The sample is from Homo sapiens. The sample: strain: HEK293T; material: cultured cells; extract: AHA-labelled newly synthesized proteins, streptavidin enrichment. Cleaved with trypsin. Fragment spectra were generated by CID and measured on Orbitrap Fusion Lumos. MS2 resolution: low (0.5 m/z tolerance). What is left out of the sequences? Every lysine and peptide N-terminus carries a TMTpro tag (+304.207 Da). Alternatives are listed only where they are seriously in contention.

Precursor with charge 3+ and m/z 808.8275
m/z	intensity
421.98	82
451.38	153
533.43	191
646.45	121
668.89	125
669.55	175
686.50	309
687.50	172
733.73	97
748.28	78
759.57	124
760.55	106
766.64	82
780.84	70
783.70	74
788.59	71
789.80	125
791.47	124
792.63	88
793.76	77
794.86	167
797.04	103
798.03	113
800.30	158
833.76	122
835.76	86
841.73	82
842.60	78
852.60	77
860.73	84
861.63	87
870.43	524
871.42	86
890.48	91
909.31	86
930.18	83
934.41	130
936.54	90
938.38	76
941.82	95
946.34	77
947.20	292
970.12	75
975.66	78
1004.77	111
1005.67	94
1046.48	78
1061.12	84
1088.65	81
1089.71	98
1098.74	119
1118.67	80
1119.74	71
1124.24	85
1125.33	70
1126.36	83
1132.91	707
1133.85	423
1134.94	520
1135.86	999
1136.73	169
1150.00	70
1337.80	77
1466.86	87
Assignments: 686.50 is y6+; 1118.67 is y7+ +K; 668.89 is y9++ +AF; 733.73 is y10++ +E; 833.76 is y12++ +TV; 890.48 is y13++ +I; 533.43 is b2+ +LD; 646.45 is b3+ +L; 759.57 is b4+ +I; 860.73 is b5+ +T; 1088.65 is b7+ +VE; 870.43 is b10++ +AFK; 687.50 is y6+ iso1; 1119.74 is y7+ iso1
Likeliest peptide: LDLITVEAFKPILSTR, probability 0.99
Modifications: only the fixed ones; Calculated mass: 2423.4649 Da; Precursor error: -1.7 ppm; Matched intensity: 23%; Cleavages seen: 8 of 15; Species: Homo sapiens; Measured neutral mass: 2423.461 Da; Stretches of unproven order: L1-D2, A8-F9, P11-R16